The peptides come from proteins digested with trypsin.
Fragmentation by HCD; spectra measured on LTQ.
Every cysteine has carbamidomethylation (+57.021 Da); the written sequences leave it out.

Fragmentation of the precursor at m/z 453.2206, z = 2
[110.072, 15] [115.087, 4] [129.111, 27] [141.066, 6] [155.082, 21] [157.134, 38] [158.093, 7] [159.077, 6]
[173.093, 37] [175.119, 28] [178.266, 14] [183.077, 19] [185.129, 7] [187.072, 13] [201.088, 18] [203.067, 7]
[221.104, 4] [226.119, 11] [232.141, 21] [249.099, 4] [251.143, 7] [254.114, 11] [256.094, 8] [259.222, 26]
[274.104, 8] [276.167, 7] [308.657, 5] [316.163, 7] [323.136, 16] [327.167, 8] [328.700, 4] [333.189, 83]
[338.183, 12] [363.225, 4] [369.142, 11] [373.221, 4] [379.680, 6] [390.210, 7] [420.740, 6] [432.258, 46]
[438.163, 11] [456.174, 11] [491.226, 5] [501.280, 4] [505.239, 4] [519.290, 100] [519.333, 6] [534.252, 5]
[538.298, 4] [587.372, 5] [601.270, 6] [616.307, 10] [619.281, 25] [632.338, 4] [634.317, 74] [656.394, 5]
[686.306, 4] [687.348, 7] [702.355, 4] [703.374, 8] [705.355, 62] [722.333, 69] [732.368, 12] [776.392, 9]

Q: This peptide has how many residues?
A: It has 9 residues.

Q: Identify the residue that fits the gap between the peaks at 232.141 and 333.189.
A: Peak-to-peak difference 101.048; matches threonine (T), residue mass 101.048.

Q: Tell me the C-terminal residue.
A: Arginine (R)

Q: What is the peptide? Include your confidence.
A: EAADSVTGR, secure

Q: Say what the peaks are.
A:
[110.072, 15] [none] [115.087, 4] [none] [129.111, 27] [none] [141.066, 6] [internal-TG-H2O] [155.082, 21] [none] [157.134, 38] [none] [158.093, 7] [y1-NH3] [159.077, 6] [internal-TG]
[173.093, 37] [a2] [175.119, 28] [y1] [178.266, 14] [none] [183.077, 19] [b2-H2O] [185.129, 7] [none] [187.072, 13] [internal-AD] [201.088, 18] [b2] [203.067, 7] [internal-DS]
[221.104, 4] [none] [226.119, 11] [none] [232.141, 21] [y2] [249.099, 4] [none] [251.143, 7] [y5-H2O++] [254.114, 11] [b3-H2O] [256.094, 8] [internal-ADS-H2O] [259.222, 26] [none]
[274.104, 8] [internal-ADS] [276.167, 7] [none] [308.657, 5] [y6-H2O++] [316.163, 7] [y3-NH3] [323.136, 16] [none] [327.167, 8] [none] [328.700, 4] [none] [333.189, 83] [y3]
[338.183, 12] [none] [363.225, 4] [none] [369.142, 11] [b4-H2O] [373.221, 4] [none] [379.680, 6] [none] [390.210, 7] [none] [420.740, 6] [none] [432.258, 46] [y4]
[438.163, 11] [none] [456.174, 11] [b5-H2O] [491.226, 5] [none] [501.280, 4] [y5-H2O] [505.239, 4] [none] [519.290, 100] [y5] [519.333, 6] [none] [534.252, 5] [none]
[538.298, 4] [none] [587.372, 5] [none] [601.270, 6] [none] [616.307, 10] [y6-H2O] [619.281, 25] [none] [632.338, 4] [none] [634.317, 74] [y6] [656.394, 5] [none]
[686.306, 4] [none] [687.348, 7] [y7-H2O] [702.355, 4] [none] [703.374, 8] [none] [705.355, 62] [y7] [722.333, 69] [none] [732.368, 12] [none] [776.392, 9] [y8]

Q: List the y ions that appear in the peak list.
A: y1, y2, y3, y4, y5, y6, y7 and y8.

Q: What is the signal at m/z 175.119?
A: m/z 175.119 is identified as y1, representing the last residue (R), charge 1+.

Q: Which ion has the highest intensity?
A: The ion y5 accounts for m/z 519.290: the last 5 residues (SVTGR), charge 1+.